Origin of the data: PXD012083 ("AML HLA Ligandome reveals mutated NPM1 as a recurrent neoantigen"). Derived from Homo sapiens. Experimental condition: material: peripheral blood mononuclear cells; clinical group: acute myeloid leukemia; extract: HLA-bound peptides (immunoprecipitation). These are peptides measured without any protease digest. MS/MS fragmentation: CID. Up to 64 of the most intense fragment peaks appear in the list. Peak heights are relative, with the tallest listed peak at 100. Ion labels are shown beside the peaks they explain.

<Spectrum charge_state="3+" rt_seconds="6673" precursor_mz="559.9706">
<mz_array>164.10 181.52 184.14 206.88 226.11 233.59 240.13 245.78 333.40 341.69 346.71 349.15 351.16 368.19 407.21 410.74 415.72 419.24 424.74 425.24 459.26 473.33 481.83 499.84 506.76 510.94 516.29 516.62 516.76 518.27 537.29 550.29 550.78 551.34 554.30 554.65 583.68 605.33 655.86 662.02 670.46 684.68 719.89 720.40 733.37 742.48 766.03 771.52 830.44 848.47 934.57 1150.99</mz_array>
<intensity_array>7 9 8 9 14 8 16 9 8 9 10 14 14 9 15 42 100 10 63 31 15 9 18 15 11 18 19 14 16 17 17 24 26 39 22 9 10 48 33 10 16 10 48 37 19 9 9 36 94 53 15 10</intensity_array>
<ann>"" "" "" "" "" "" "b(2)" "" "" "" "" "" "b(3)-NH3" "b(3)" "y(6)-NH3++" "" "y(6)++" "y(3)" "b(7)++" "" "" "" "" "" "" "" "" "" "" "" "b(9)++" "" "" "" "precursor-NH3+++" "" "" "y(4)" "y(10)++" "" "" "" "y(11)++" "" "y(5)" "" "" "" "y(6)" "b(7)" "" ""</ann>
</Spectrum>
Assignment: [Gln->pyro-Glu]-QKQNRPIPQWIRM
P(correct): 99%
Elemental formula: C75H120N24O18S
Theoretical neutral mass: 1676.8933 Da
Share of listed intensity explained: 49%
Bonds covered: 6 of 12
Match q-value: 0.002
Neutral mass: 1676.890 Da